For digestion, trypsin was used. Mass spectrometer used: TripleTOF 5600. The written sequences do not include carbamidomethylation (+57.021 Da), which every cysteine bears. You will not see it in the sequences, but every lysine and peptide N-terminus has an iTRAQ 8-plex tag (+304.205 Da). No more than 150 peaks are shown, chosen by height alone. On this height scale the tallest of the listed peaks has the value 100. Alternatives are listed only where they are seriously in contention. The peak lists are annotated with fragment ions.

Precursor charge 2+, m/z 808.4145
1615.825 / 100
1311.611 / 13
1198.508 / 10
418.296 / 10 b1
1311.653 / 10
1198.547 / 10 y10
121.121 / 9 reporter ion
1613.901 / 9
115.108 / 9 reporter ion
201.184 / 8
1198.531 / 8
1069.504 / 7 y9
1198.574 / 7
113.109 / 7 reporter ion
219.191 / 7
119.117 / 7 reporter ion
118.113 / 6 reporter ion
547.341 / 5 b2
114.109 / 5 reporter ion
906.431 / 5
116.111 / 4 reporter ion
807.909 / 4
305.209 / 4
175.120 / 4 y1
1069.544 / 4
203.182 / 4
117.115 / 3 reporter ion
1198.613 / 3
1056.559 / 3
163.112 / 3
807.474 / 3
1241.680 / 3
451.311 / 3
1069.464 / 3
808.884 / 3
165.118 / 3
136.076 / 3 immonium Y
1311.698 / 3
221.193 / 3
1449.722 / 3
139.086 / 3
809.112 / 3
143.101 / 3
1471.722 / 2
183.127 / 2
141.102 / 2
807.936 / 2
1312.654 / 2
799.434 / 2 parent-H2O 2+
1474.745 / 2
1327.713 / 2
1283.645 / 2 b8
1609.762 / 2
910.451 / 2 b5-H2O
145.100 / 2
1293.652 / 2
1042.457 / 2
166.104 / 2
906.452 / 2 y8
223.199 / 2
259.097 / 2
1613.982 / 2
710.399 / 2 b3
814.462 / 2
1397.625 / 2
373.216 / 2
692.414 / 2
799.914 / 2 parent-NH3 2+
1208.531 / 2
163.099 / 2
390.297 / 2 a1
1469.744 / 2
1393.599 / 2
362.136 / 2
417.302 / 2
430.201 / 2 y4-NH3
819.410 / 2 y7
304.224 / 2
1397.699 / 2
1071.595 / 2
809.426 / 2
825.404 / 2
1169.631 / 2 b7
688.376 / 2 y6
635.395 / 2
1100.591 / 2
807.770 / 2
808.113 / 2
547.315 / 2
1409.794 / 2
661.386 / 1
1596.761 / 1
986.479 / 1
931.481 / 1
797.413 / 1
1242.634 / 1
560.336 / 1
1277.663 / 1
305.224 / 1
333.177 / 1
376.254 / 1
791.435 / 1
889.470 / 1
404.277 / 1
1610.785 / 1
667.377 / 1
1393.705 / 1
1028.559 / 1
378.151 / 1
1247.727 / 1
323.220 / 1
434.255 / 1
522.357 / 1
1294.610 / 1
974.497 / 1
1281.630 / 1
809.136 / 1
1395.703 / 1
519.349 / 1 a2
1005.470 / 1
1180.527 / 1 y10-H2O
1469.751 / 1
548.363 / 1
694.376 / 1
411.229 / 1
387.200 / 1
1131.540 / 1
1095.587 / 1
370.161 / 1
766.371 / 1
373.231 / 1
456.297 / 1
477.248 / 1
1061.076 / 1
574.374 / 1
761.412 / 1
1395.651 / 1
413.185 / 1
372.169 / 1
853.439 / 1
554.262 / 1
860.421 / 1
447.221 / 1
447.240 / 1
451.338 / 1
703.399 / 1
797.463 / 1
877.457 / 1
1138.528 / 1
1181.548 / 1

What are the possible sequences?
IEYSMQLNASR
Chance of being right: 0.99

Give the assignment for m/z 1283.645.
m/z 1283.645 is b8: the first 8 residues (IEYSMQLN), charge 1+.